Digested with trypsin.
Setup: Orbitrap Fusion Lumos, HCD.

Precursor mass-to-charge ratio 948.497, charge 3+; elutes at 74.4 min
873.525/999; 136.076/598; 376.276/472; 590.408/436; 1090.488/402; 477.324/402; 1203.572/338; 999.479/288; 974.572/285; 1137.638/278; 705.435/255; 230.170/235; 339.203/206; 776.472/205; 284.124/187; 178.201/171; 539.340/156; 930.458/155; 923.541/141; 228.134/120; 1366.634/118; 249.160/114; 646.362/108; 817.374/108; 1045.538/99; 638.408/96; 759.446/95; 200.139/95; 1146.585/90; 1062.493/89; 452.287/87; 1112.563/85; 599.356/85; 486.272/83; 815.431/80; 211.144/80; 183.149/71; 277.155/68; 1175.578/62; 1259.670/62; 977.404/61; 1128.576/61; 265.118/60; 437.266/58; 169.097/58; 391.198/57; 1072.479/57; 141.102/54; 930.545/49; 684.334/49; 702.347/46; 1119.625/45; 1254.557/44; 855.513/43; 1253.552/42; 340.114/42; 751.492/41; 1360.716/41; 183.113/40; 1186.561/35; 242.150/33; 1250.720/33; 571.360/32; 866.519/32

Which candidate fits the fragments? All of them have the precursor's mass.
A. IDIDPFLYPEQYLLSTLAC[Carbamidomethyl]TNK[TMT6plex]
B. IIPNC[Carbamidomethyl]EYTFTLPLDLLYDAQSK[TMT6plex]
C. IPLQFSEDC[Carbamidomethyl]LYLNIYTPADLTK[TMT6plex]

C, sequence IPLQFSEDC[Carbamidomethyl]LYLNIYTPADLTK[TMT6plex].

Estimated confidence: confident
Peak identities: y1+ (376.276) | y2+ (477.324) | y3+ (590.408) | y4+ (705.435) | y5+ (776.472) | y6+ (873.525) | y6++ (437.266) | y7+ (974.572) | y8+ (1137.638) | y9+ (1250.720) | b2+ (211.144) | b4+ (452.287) | b5+ (599.356) | b7+ (815.431) | b8+ (930.458) | b9+ (1090.488) | b10+ (1203.572) | b11+ (1366.634) | y5-NH3+ (759.446) | y6-H2O+ (855.513) | y8-H2O+ (1119.625) | b9-H2O+ (1072.479) | a2+ (183.149) | a5+ (571.360) | a9+ (1062.493) | a10+ (1175.578) | int PA-CO (141.102) | int PA (169.097) | int LN-CO (200.139) | int LN (228.134) | int LQ (242.150) | int LY-CO (249.160) | int YT (265.118) | int LY (277.155) | int PAD (284.124) | int PLQ (339.203) | int YLN (391.198) | int PLQF (486.272) | int PLQFSE (702.347) | Y immonium (136.076) | tag ion (230.170)